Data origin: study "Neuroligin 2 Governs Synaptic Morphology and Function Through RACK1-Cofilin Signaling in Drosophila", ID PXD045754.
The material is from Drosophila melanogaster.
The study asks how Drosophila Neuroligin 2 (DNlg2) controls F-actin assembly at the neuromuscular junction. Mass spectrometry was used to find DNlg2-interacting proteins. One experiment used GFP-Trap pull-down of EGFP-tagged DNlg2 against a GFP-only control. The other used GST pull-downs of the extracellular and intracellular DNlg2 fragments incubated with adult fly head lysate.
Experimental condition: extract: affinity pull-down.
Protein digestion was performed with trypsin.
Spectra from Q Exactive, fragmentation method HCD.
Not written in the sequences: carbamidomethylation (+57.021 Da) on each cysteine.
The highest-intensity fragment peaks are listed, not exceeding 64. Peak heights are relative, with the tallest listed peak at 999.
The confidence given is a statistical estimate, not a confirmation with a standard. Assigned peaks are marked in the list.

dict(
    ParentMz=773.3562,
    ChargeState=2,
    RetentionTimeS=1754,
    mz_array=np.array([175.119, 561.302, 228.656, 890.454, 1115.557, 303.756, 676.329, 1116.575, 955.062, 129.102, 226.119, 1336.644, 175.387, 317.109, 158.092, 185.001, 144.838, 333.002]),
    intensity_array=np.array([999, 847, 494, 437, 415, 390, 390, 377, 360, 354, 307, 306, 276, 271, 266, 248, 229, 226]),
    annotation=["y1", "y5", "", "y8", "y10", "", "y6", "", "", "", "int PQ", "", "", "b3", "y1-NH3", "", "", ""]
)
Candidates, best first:
- SDNNPQTIDTGIDR: strong, 90%
Chemical formula: C61H100N20O27
Calculated mass: 1544.7067 Da
Precursor mass error: -5.7 ppm
Cleavages seen: 6 of 13
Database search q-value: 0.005
Measured neutral mass: 1544.698 Da